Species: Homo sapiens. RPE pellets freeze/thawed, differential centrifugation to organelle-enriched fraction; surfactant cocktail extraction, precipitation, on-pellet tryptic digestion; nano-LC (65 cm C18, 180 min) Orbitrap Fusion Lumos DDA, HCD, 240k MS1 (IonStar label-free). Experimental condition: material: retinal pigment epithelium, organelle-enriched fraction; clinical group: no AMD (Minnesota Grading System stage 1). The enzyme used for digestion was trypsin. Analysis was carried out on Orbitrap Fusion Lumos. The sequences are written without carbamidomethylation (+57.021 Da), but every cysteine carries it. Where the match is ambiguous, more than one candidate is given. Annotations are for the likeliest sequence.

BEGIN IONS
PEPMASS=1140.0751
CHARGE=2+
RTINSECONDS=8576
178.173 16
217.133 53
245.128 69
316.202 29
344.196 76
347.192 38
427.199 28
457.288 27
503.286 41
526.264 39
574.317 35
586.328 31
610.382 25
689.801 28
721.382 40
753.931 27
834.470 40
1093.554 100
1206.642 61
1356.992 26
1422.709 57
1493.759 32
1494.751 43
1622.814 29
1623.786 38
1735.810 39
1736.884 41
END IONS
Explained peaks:
int. PF-CO	217.133
int. PF	245.128
int. PFV	344.196
y3	347.192
b4-H2O	427.199
y5	503.286
b5-H2O	526.264
y6	574.317
int. PFVLE	586.328
y7	721.382
y8	834.470
y11	1093.554
y12	1206.642
y14	1422.709
y15	1493.759
y15 iso1	1494.751
y16	1622.814
Peptide matches:
#1 EAPFVLEASEIGSDLFAGVEAK 0.90
Modified residues: none | Error: -0.5 ppm | Share of listed intensity explained: 73% | Cleavages seen: 10 of 21 | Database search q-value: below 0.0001 | Protein match: Beta-tectorin (TECTB, Q96PL2) | Taxon: Homo sapiens | Stretches of unproven order: E1-L6, S9-E10, G12-D14, G18-V19, E20-K22